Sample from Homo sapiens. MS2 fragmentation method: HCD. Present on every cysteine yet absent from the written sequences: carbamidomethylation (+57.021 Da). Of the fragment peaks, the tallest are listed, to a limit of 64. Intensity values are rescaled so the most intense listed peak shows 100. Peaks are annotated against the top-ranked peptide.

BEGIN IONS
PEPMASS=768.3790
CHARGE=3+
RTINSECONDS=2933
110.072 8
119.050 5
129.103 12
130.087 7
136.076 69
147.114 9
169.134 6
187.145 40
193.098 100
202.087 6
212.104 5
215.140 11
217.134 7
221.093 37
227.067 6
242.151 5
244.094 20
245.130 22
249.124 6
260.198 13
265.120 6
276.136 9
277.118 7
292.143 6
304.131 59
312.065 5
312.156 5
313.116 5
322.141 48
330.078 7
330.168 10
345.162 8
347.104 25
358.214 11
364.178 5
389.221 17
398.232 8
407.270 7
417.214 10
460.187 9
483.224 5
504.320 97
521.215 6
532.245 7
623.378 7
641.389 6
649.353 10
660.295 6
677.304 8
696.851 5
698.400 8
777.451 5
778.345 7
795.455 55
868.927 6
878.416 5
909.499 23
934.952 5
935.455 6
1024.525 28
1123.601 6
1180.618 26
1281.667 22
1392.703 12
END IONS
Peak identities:
  147.114 y1 +K
  260.198 y2 +I
  407.270 y3 +F
  504.320 y4 +P
  698.400 y6 +GH
  795.455 y7 +P
  398.232 y7^2+
  909.499 y8 +N
  1024.525 y9 +D
  1123.601 y10 +V
  1180.618 y11 +G
  1281.667 y12 +T
  265.120 b2 +YT
  129.103 y1-H2O
  130.087 y1-NH3
  1392.703 y13-NH3
  696.851 y13-NH3^2+
  292.143 int(PGH)
  312.156 int(TLD-H2O)
  330.168 int(TLD)
  358.214 int(PFI)
  649.353 int(PGHPFI)
  110.072 immonium H
  136.076 immonium Y
ID: YTLDQCIQTGVDNPGHPFIK (confident)
Mods: only the fixed ones; Precursor mass error: +4.3 ppm; Protein's organism: Homo sapiens; Order not fixed by the main ion series: Y1-T2, L3-Q8, G15-H16